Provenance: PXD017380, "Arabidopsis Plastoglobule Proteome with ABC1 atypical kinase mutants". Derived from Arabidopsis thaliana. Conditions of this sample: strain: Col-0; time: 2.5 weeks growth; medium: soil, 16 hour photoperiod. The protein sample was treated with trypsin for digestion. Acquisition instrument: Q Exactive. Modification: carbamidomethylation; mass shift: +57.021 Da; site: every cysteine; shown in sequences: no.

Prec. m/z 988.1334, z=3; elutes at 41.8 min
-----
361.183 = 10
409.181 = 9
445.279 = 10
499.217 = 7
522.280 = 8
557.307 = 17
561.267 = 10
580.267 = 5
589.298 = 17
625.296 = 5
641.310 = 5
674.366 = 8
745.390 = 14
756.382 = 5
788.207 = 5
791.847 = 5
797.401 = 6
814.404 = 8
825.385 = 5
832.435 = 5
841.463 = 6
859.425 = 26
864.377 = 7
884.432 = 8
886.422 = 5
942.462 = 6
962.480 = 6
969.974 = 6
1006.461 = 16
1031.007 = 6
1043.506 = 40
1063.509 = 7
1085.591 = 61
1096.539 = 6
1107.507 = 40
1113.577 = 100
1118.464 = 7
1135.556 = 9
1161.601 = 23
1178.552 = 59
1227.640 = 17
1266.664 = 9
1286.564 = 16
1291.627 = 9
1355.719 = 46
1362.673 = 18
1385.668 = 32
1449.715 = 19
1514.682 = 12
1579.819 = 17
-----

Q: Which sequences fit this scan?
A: GFGFISFESAENVQSALATM(ox)NGVEVEGR, secure

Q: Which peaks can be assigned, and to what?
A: y(3) 361.183, b(4) 409.181, b(5) 522.280, y(5) 589.298, y(7) 745.390, b(7) 756.382, y(8) 859.425, y(9)-64 942.462, y(9) 1006.461, y(10)-64 1043.506, y(10) 1107.507, y(11) 1178.552, y(12)-64 1227.640, b(12) 1286.564, y(12) 1291.627, y(13) 1362.673, y(14) 1449.715

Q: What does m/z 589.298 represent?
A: Peak at m/z 589.298, assigned y(5): the last 5 residues (EVEGR), charge 1+.